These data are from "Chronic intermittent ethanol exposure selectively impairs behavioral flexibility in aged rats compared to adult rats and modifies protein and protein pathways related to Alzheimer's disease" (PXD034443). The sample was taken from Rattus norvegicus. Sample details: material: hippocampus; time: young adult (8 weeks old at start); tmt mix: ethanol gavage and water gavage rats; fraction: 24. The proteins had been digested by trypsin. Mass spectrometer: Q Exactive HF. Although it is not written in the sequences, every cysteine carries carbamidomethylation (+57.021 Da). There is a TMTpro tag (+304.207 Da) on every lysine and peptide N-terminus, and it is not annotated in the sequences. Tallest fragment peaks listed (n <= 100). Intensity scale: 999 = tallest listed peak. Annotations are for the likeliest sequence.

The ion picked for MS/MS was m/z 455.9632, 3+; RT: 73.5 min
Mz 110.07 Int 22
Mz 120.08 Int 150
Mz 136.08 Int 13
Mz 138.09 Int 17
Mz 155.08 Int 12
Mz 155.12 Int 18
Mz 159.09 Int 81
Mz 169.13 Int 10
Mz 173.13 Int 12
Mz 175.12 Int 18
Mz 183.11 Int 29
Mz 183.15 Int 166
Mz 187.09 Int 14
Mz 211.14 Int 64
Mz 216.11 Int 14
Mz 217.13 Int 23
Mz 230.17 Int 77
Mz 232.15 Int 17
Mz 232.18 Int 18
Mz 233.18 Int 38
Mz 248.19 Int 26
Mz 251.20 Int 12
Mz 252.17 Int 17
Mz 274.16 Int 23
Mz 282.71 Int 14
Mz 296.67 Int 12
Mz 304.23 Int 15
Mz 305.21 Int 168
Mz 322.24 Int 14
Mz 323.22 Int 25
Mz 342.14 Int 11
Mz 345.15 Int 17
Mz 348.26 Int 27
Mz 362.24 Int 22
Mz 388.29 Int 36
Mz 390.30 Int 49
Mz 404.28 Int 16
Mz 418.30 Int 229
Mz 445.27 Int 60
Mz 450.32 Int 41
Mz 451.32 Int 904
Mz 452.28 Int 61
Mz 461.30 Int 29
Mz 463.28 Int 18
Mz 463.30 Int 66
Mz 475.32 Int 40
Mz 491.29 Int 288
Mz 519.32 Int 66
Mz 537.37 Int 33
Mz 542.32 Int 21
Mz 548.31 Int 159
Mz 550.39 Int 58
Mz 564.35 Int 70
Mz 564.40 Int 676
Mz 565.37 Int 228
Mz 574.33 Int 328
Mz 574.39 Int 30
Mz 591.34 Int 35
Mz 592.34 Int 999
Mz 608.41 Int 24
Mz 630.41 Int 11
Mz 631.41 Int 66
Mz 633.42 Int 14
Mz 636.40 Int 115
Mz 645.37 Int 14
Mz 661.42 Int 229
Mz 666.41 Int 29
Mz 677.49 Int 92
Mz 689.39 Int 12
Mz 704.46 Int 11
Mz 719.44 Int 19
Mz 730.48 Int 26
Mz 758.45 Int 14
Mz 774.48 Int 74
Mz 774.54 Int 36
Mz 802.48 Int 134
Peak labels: 451.32 is y1 +K, 564.40 is y2 +I, 282.71 is y2++, 633.42 is y3 +S(-18.01), 730.48 is y4 +P, 418.30 is b1 +L, 565.37 is b2 +F, 636.40 is b3 +A, 802.48 is b5 +PS(-18.01), 390.30 is a1, 537.37 is a2, 608.41 is a3, 774.48 is a5, 120.08 is imm F, 305.21 is intact tag
Peptide call: LFAPS(-18.01)IK (probable)
Modifications: dehydration on S5 | Formula: C54[13C]14H110N10[15N]4O14 | Share of listed intensity explained: 43% | Bond coverage: 6 of 6 | Precursor neutral mass: 1364.868 Da